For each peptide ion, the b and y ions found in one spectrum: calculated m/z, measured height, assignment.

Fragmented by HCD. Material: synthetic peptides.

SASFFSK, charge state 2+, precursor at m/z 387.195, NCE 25
(147.11; 4) <y1>
(159.08; 39) <b2>
(234.14; 16) <y2>
(246.11; 3) <b3>
(264.64; 1) <y4^2+>
(308.16; 2) <y5^2+>
(343.68; 1) <y6^2+>
(381.21; 19) <y3>
(528.28; 13) <y4>
(615.31; 100) <y5>
(686.35; 13) <y6>

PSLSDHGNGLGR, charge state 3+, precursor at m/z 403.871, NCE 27
(175.12; 7) <y1>
(185.09; 9) <b2>
(232.14; 3) <y2>
(319.15; 8) <b6^2+>
(347.66; 5) <b7^2+>
(355.69; 15) <y7^2+>
(402.25; 7) <y4>
(413.20; 6) <y8^2+>
(433.19; 1) <b9^2+>
(456.72; 25) <y9^2+>
(500.24; 6) <b5>
(513.26; 38) <y10^2+>
(516.29; 7) <y5>
(518.25; 2) <b11^2+>
(556.78; 100) <y11^2+>
(573.31; 23) <y6>
(710.37; 3) <y7>
(825.40; 2) <y8>
(912.43; 4) <y9>

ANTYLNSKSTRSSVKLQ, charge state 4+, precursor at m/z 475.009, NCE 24
(147.08; 23) <y1>
(186.09; 15) <b2>
(260.16; 2) <y2>
(287.14; 3) <b3>
(445.58; 8) <y12^3+>
(483.28; 38) <y13^3+>
(503.29; 6) <y9^2+>
(537.63; 33) <y14^3+>
(546.63; 11) <b15^3+>
(563.28; 17) <b5>
(567.34; 3) <y10^2+>
(571.32; 100) <y15^3+>
(609.33; 27) <y16^3+>
(610.85; 3) <y11^2+>
(667.87; 8) <y12^2+>
(724.41; 10) <y13^2+>
(805.95; 3) <y14^2+>

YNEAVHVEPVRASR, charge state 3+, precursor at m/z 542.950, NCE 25
(175.12; 2) <y1>
(245.15; 1) <y4^2+>
(278.11; 32) <b2>
(333.19; 1) <y3>
(343.21; 19) <y6^2+>
(407.16; 15) <b3>
(407.73; 8) <y7^2+>
(457.26; 21) <y8^2+>
(471.72; 1) <b8^2+>
(478.19; 12) <b4>
(525.79; 100) <y9^2+>
(575.33; 56) <y10^2+>
(577.26; 5) <b5>
(610.85; 69) <y11^2+>
(675.37; 85) <y12^2+>
(685.41; 1) <y6>
(714.32; 3) <b6>
(726.87; 1) <b13^2+>
(732.39; 33) <y13^2+>
(813.39; 2) <b7>
(942.43; 3) <b8>

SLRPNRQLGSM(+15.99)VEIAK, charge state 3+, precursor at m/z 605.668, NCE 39
(147.11; 100) <y1>
(201.12; 24) <b2>
(218.15; 47) <y2>
(331.23; 10) <y3>
(357.22; 17) <b3>
(362.71; 7) <b6^2+>
(483.29; 7) <b8^2+>
(511.80; 7) <b9^2+>
(555.31; 37) <b10^2+>
(628.83; 46) <b11^2+>
(678.36; 20) <b12^2+>
(729.89; 6) <y13^2+>
(742.89; 68) <b13^2+>
(799.43; 9) <b14^2+>
(850.43; 6) <y8>